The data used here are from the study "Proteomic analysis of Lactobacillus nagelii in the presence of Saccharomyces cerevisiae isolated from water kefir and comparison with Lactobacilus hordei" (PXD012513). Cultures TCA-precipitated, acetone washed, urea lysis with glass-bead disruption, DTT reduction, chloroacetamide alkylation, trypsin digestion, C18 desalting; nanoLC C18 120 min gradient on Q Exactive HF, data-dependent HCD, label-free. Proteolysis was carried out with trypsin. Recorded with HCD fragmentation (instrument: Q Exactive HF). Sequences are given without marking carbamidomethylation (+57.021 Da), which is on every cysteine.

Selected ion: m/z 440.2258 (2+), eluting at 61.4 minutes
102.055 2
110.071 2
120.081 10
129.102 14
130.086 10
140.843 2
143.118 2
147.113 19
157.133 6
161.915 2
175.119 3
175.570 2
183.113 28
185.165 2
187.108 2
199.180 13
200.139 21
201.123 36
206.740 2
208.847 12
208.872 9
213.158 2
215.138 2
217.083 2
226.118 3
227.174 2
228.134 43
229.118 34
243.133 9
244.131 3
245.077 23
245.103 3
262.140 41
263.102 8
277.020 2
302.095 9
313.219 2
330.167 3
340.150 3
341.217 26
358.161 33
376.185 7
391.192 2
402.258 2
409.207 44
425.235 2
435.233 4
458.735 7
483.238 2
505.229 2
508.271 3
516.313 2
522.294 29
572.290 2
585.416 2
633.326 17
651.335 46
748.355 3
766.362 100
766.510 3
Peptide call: LDEFDLK (medium); else LDEFLDK (very low)
Two adjacent residues could be the other way round.
Neutral mass: 878.437 Da
Identified fragments for the first candidate: Imm-E at 102.055, Imm-F at 120.081, y1-H2O at 129.102, y1-NH3 at 130.086, y1 at 147.113, a2 at 201.123, internal-DE-CO at 217.083, b2 at 229.118, internal-DE at 245.077, internal-FD at 263.102, a3 at 330.167, b3-H2O at 340.150, b3 at 358.161, internal-FDL at 376.185, b4 at 505.229, y4 at 522.294, y5-H2O at 633.326, y5 at 651.335, y6-H2O at 748.355, y6 at 766.362